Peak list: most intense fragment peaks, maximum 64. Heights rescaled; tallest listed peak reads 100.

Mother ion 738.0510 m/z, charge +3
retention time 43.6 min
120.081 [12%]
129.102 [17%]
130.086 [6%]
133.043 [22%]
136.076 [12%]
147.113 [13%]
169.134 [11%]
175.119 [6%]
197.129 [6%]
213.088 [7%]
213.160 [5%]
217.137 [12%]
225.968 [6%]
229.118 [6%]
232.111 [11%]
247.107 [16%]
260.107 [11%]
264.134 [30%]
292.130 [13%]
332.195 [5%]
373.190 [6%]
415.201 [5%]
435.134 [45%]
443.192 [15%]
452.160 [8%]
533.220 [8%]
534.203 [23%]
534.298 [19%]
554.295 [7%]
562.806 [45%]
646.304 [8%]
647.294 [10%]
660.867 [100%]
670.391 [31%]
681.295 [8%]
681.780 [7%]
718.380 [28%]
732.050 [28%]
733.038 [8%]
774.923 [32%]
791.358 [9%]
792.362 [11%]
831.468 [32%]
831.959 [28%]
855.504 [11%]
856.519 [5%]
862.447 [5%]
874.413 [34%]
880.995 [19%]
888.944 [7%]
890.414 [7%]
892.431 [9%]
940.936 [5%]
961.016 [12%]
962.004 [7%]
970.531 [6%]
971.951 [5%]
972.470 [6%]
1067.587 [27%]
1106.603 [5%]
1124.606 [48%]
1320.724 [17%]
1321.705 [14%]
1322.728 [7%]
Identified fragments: y1-H2O at 129.102, y1-NH3 at 130.086, imm. C(cam) at 133.043, imm. Y at 136.076, y1 at 147.113, internal PV-CO at 169.134, internal PV at 197.129, internal DP at 213.088, internal VI at 213.160, internal LD at 229.118, internal C(+57.02)V-CO at 232.111, internal C(+57.02)V at 260.107, a2 at 264.134, b2 at 292.130, y3 at 332.195, internal C(+57.02)VI at 373.190, b3-NH3 at 435.134, b3 at 452.160, b4-H2O at 533.220, b4-NH3 at 534.203, y10^2+ at 534.298, y11-NH3^2+ at 554.295, y11^2+ at 562.806, b5-H2O at 646.304, b5-NH3 at 647.294, y13^2+ at 660.867, y6 at 670.391, y14^2+ at 718.380, prec-H2O^3+ at 732.050, y15^2+ at 774.923, y16^2+ at 831.468, y8 at 855.504, b7-H2O at 874.413, y17^2+ at 880.995, b7 at 892.431, y18^2+ at 961.016, y9 at 970.531, y10 at 1067.587, y11-H2O at 1106.603, y11 at 1124.606, y13 at 1320.724
Candidate: QYC(+57.02)VILDPVGPDGKPQLGQK, firm
Modifications: carbamidomethylation on C3; Formula: C98H158N26O30S; Calculated monoisotopic mass: 2211.1358 Da; Mass error: -2.1 ppm; Explained intensity: 79%; Bond coverage: 13 of 19

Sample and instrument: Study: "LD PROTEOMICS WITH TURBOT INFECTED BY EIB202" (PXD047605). The biological material was derived from Scophthalmus maximus. Recorded for this sample: material: liver lipid droplets; time: 48 hours post-injection; treatment: PBS injection (control). The digesting enzyme was trypsin. Spectra were acquired by HCD fragmentation; the instrument was Q Exactive HF.